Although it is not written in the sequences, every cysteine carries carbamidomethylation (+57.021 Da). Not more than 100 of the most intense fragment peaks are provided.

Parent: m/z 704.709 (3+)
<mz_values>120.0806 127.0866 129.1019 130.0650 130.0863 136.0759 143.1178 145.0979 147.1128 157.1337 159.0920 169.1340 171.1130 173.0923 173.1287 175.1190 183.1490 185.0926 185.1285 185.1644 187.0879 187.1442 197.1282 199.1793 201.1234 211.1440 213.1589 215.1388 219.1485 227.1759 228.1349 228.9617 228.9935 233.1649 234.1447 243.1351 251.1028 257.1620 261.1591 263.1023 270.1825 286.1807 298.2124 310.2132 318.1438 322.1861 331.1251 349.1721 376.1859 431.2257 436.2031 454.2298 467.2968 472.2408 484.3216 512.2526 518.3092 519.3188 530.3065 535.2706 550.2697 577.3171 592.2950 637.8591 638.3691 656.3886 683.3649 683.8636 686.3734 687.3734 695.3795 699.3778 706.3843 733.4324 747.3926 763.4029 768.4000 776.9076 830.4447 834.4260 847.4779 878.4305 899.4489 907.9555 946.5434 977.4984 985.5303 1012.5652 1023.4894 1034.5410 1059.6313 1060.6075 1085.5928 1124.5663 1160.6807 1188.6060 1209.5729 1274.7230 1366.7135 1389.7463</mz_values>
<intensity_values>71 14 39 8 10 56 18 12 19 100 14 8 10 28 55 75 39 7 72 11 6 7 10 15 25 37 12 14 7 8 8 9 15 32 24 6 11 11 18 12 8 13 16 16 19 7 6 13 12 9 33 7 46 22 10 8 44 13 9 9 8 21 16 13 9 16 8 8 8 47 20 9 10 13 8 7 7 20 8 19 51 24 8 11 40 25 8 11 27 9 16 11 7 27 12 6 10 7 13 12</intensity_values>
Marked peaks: y1 +R at 175.1190, y2 +F at 322.1861, y4 +PV at 518.3092, y6 +SK at 733.4324, y7 +N at 847.4779, y8 +V at 946.5434, y9 +L at 1059.6313, y10 +T at 1160.6807, y11 +N at 1274.7230, y11 2+ at 637.8591, y12 +D at 1389.7463, y12 2+ at 695.3795, y13 2+ +Y at 776.9076, y14 2+ +D at 834.4260, y15 2+ +F at 907.9555, b2 +AI at 185.1285, b3 +L at 298.2124, y7-NH3 at 830.4447, y12-H2O 2+ at 686.3734, y13-NH3 2+ at 768.4000, y15-NH3 2+ at 899.4489, a2 at 157.1337, internal DNT at 331.1251, internal LFD at 376.1859, immonium F at 120.0806, immonium Y at 136.0759
Best hit: AILFDYDNTLVNSKPVFR (prob. 99%)
Modified residues: none
Calculated mass: 2111.1051 Da
Matched intensity: 39%
Backbone bonds with an ion: 14 of 17
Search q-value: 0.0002
Residues the ladder does not order: A1-I2, S13-K14, P15-V16

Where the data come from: Digestion: trypsin. Data were collected with HCD fragmentation on Orbitrap Exploris 480.